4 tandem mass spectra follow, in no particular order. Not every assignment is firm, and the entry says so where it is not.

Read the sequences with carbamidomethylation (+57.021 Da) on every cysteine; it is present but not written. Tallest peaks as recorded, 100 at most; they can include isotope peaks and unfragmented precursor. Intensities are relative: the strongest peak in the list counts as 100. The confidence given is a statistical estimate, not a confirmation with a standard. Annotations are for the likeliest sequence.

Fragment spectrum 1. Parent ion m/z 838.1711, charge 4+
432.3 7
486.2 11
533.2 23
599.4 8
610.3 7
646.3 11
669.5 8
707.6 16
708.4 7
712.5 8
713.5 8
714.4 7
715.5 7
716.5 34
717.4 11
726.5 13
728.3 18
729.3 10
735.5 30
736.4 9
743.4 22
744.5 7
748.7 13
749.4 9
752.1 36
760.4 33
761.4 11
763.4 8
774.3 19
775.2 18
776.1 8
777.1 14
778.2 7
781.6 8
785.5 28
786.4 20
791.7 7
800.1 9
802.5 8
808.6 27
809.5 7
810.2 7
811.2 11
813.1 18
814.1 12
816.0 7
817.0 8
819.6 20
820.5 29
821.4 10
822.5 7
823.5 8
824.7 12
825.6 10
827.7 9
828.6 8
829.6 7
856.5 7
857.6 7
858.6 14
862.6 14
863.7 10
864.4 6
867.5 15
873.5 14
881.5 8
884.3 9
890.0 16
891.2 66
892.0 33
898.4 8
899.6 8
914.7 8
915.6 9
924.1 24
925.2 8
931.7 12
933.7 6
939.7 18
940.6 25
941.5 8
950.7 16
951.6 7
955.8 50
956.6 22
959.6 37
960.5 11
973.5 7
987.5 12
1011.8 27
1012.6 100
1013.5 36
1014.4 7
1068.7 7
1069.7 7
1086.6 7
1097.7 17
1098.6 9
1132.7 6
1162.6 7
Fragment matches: 432.3 y3 | 533.2 y4 | 646.3 y5 | 760.4 y6 | 873.5 y7 | 987.5 y8 | 1086.6 y9 | 716.5 y12^2 | 752.1 y13^2 | 890.0 y15^2 | 940.6 y16^2 | 785.5 b7 | 898.4 b8 | 735.5 b14^2 | 867.5 b16^2 | 924.1 b17^2 | 959.6 b18^2 | 856.5 y7-NH3 | 761.4 y6 iso1
Call: KNETQLALDGGDNLTYIAPTM[Oxidation]VNLNLTQER via the M+1 peak
Certainty: 85%
Close rivals: KNETQLALDGGDNLTYIAP[Oxidation]TMVNLNLTQER via the M+1 peak 10%
Molecular formula: C142H234N40O51S | Matched intensity: 25% | Bonds covered: 14 of 29 | Observed mass: 3348.655 Da (M+1 peak)

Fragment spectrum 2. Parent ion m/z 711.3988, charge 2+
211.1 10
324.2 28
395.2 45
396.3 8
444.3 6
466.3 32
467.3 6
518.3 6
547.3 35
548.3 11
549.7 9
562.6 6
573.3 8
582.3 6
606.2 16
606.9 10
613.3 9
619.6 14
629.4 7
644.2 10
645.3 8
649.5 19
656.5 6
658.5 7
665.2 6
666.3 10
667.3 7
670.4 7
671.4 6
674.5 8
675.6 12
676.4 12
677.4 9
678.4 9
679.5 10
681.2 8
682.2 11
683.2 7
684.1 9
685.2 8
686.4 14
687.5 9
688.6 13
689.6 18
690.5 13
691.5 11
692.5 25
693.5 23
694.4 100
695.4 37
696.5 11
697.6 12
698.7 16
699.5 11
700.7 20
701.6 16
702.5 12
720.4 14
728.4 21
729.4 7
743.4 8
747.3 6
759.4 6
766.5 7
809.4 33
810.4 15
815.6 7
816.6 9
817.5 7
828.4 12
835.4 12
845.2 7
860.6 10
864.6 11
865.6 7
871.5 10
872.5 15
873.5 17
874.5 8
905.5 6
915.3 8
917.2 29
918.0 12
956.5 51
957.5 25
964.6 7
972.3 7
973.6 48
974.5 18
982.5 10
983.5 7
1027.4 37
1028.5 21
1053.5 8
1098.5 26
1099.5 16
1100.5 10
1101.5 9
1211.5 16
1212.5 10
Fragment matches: 547.3 y4 | 694.4 y5 | 809.4 y6 | 956.5 y7 | 1027.4 y8 | 1098.5 y9 | 1211.5 y10 | 211.1 b2 | 324.2 b3 | 395.2 b4 | 466.3 b5 | 613.3 b6 | 728.4 b7 | 396.3 b4 iso1 | 467.3 b5 iso1 | 548.3 y4 iso1 | 695.4 y5 iso1 | 729.4 b7 iso1 | 810.4 y6 iso1 | 957.5 y7 iso1 | 1028.5 y8 iso1 | 1099.5 y9 iso1 | 1212.5 y10 iso1
Call: [Delta:H(2)C(2)]-ALLAAFDFPFRK
Certainty: 85%
Matched intensity: 41% | Bonds covered: 7 of 11 | Observed mass: 1420.783 Da

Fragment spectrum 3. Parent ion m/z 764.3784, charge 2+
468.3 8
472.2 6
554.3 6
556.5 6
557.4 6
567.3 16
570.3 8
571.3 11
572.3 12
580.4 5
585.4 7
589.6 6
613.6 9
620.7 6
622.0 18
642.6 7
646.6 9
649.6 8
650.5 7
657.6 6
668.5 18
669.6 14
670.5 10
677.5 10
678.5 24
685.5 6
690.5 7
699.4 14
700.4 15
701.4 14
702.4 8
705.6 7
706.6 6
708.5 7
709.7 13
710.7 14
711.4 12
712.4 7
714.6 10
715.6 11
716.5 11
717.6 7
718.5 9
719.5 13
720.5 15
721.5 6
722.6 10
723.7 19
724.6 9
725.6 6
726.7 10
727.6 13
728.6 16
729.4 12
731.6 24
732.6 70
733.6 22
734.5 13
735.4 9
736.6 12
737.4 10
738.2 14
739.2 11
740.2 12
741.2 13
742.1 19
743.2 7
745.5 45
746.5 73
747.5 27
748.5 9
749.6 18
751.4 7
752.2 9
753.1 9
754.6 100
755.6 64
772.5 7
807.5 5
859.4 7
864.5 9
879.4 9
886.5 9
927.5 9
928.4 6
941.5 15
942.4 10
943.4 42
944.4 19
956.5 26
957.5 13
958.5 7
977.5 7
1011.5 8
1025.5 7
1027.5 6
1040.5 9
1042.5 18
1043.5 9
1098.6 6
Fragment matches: 572.3 y4 | 772.5 y6 | 886.5 y7 | 943.4 y8 | 1042.5 y9 | 585.4 b6 | 956.5 b10 | 554.3 y4-H2O | 1025.5 y9-NH3 | 468.3 b5-H2O | 567.3 b6-H2O | 944.4 y8 iso1 | 957.5 b10 iso1 | 1043.5 y9 iso1
Call: ATLGE[Methyl]VGNAEHM[Oxidation]LR
Certainty: 75%
Close rivals: ATLGE[Methyl]VGNAEH[Oxidation]MLR 10%
Observed mass: 1526.742 Da

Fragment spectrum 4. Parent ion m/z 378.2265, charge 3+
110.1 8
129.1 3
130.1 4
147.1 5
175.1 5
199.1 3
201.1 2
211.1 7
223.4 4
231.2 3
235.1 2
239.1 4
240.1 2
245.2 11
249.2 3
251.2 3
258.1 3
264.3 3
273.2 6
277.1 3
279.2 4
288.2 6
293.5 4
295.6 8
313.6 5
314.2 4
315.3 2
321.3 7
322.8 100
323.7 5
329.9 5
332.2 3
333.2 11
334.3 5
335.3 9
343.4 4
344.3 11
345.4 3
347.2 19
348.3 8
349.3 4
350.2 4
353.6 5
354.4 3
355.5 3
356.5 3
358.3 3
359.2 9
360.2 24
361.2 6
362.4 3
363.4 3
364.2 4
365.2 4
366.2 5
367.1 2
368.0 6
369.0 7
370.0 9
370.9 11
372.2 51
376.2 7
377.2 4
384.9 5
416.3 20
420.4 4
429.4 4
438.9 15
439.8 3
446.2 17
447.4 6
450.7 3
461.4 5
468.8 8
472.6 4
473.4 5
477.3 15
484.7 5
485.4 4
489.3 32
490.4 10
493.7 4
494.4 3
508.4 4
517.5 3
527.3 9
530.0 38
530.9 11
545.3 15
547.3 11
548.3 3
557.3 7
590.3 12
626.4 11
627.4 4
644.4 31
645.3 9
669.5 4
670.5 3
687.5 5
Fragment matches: 147.1 y1 | 347.2 y3 | 446.2 y4 | 547.3 y5 | 644.4 y6 | 322.8 y6^2 | 239.1 b2 | 489.3 b4 | 245.2 b4^2 | 687.5 b6 | 344.3 b6^2 | 626.4 y6-H2O | 438.9 y8-H2O^2 | 335.3 b6-H2O^2 | 211.1 a2 | 372.2 precursor-H2O^3 | 110.1 imm. H | 447.4 y4 iso1 | 490.4 b4 iso1 | 548.3 y5 iso1 | 645.3 y6 iso1
Call: [Delta:H(2)C(2)]-VLHLPTVAEK
Certainty: 65%
Observed mass: 1131.658 Da

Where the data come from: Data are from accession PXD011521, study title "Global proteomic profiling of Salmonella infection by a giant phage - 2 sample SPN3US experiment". For digestion, trypsin was used. Instrument of acquisition: LTQ Orbitrap Velos. Expect fragment mass errors of up to 0.5 m/z.